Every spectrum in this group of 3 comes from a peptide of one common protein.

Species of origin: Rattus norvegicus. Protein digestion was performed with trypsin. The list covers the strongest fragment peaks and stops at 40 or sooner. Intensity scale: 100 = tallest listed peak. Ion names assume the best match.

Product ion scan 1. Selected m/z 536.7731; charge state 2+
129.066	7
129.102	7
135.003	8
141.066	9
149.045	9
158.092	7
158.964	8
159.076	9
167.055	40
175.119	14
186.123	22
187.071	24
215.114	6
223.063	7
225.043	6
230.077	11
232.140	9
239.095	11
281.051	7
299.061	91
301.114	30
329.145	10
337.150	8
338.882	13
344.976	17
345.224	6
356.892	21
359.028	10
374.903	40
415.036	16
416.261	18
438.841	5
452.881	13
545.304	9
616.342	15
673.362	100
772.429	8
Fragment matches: 175.119: y1 +R, 232.140: y2 +G, 345.224: y3 +L, 416.261: y4 +A, 545.304: y5 +E, 616.342: y6 +A, 673.362: y7 +G, 772.429: y8 +V, 187.071: b2 +AD, 301.114: b3 +N, 158.092: y1-NH3, 215.114: y2-NH3, 159.076: a2, 329.145: internal DNV
Candidate: ADNVGAEALGR
Estimated probability: 99%

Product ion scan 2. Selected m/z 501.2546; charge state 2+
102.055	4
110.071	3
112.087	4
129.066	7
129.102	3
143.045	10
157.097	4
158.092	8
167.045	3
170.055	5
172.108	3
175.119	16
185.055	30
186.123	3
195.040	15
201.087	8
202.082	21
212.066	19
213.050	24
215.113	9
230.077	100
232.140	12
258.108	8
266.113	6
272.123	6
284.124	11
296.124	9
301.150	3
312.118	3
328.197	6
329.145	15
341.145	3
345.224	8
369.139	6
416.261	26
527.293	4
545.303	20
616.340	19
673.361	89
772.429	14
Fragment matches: 175.119: y1 +R, 232.140: y2 +G, 345.224: y3 +L, 416.261: y4 +A, 545.303: y5 +E, 616.340: y6 +A, 673.361: y7 +G, 772.429: y8 +V, 230.077: b2 +DN, 329.145: b3 +V, 158.092: y1-NH3, 215.113: y2-NH3, 328.197: y3-NH3, 527.293: y5-H2O, 212.066: b2-H2O, 213.050: b2-NH3, 312.118: b3-NH3, 369.139: b4-NH3, 202.082: a2, 301.150: a3, 129.066: internal GA, 129.102: internal VG-CO, 157.097: internal VG, 201.087: internal AE, 258.108: internal GAE, 272.123: internal AEA, 102.055: Imm-E, 112.087: Imm-R-NH3
Candidate: DNVGAEALGR
Estimated probability: 99%

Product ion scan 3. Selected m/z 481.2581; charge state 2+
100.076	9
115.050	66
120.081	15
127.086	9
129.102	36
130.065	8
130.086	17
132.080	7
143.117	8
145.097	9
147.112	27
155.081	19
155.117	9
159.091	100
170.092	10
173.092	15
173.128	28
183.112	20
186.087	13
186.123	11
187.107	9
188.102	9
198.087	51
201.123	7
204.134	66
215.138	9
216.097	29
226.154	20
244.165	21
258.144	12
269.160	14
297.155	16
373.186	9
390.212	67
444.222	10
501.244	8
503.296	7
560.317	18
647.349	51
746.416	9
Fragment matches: 147.112: y1 +K, 204.134: y2 +G, 390.212: y3 +W, 503.296: y4 +L, 560.317: y5 +G, 647.349: y6 +S, 746.416: y7 +V, 115.050: b1 +[Carbamyl]-A, 216.097: b2 +T, 129.102: y1-H2O, 130.086: y1-NH3, 186.123: y2-H2O, 187.107: y2-NH3, 373.186: y3-NH3, 198.087: b2-H2O, 297.155: b3-H2O, 188.102: a2, 173.128: internal TV-CO, 183.112: internal TV-H2O, 201.123: internal TV, 258.144: internal SGL, 444.222: internal SGLW, 159.091: Imm-W
Candidate: [Carbamyl]-ATVSGLWGK
Estimated probability: 90%

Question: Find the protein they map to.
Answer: Hemoglobin subunit beta-2 (P11517).

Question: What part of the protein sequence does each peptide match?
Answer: ATVSGLWGK (10-18), ADNVGAEALGR (21-31), DNVGAEALGR (22-31).

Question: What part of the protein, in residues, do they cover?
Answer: Out of 147 residues, 20; that is 14%.